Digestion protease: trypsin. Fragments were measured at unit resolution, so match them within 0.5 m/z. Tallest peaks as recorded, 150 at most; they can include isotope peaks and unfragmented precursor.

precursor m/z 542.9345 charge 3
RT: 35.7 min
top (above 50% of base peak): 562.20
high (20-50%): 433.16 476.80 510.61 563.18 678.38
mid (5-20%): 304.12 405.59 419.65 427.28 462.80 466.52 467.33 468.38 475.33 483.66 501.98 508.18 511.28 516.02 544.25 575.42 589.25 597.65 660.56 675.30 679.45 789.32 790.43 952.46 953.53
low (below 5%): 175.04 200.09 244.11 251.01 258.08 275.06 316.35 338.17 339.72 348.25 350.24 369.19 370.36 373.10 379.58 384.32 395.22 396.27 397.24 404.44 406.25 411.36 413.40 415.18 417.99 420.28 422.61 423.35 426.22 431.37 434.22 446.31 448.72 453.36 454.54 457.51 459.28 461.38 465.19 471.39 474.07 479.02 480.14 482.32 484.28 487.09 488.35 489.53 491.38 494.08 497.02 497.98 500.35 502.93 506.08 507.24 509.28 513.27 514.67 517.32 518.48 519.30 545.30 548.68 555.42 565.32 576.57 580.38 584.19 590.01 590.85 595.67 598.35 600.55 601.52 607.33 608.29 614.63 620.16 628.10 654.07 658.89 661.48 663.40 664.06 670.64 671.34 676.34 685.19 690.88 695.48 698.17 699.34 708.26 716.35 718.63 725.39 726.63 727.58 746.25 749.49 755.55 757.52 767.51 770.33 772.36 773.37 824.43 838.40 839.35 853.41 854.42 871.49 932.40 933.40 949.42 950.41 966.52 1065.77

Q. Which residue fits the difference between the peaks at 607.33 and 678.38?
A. For a gap of 71.05, the match is alanine (A), with residue mass 71.04.

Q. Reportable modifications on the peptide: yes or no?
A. Yep: carbamidomethylation on C8.

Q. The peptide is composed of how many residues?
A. The peptide is 14 residues long.

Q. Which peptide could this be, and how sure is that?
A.
* IVHSGLAC[Carbamidomethyl]NIEEER 0.99

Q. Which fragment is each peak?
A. 433.16: y3 | 434.22: y3+i | 475.33: y7^2 | 476.80: b9^2 | 510.61: y8^2 | 562.20: y4 | 563.18: y4+i | 607.33: b6 | 675.30: y5 | 676.34: y5+i | 678.38: b7 | 679.45: b7+i | 789.32: y6 | 790.43: y6+i | 838.40: b8 | 949.42: y7 | 950.41: y7+i | 952.46: b9 | 953.53: b9+i

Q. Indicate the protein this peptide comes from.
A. MAM domain-containing glycosylphosphatidylinositol anchor protein 2 (Mdga2, P60755, Mus musculus), residues 31 to 44 (other genes whose proteins hold it: 1).

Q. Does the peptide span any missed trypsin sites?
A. Count: 0.